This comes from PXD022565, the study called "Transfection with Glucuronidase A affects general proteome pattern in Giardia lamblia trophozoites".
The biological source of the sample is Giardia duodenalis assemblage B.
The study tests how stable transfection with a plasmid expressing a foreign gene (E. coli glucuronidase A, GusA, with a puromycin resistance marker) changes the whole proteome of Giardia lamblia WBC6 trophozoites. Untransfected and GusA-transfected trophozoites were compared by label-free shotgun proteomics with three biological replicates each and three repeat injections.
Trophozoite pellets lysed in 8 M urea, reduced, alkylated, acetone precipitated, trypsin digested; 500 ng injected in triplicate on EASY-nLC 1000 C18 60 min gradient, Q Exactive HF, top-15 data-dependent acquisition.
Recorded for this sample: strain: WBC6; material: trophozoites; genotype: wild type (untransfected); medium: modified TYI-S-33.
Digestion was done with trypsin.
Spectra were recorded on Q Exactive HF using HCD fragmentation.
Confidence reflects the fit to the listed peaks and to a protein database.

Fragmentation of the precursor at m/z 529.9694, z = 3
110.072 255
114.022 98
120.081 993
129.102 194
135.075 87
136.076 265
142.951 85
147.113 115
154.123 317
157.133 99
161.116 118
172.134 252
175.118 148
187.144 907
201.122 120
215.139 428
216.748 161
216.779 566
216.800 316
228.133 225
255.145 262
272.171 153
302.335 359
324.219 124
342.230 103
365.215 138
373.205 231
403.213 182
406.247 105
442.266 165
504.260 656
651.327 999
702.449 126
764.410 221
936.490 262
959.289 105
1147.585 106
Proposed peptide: TLLNPLATIFTMPR
Match confidence: low
Other possibilities: TILNPLATIFTMPR (low)
The I/L forms fit the peaks equally well.
Precursor neutral mass: 1586.886 Da
Peak labels (first sequence):
ion	m/z
y5	651.327
imm F	120.081
a2	187.144
y4	504.260
b2	215.139
y2-NH3	255.145
y8	936.490
internal-LN	228.133
y6	764.410
y3	403.213
b4	442.266
y2	272.171
y1	175.118